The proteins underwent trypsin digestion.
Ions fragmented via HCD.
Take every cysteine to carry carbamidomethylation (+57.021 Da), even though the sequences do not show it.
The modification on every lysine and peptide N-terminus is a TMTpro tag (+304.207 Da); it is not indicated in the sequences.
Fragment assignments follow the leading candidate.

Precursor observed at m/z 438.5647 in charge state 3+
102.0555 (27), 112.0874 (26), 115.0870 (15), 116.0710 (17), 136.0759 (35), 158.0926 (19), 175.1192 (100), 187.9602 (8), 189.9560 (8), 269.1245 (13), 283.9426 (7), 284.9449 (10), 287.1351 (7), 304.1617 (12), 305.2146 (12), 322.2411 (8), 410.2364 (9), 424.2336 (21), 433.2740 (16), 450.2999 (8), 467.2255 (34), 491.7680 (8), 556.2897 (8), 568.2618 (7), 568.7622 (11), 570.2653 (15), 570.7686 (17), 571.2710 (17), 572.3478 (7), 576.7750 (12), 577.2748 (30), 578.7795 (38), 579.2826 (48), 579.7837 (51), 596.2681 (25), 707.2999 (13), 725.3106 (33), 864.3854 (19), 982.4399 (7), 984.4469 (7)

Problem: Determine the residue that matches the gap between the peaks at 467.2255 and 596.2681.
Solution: The interval measures 129.0426 and matches glutamate (E), residue mass 129.0426.

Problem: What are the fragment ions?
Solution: 175.1192 (y1 +R) | 304.1617 (y2 +E) | 467.2255 (y3 +Y) | 596.2681 (y4 +E) | 725.3106 (y5 +E) | 433.2740 (b1 +Q) | 424.2336 (b4^2+ +REE) | 158.0926 (y1-NH3) | 287.1351 (y2-NH3) | 707.2999 (y5-H2O) | 864.3854 (y6-NH3) | 572.3478 (b2-NH3) | 102.0555 (E immonium) | 112.0874 (R-NH3 immonium) | 136.0759 (Y immonium) | 305.2146 (tag ion)

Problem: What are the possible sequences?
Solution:
1. QREEYER - high

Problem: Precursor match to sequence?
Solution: The deviation from the calculated m/z of 438.5638 is +2.0 ppm.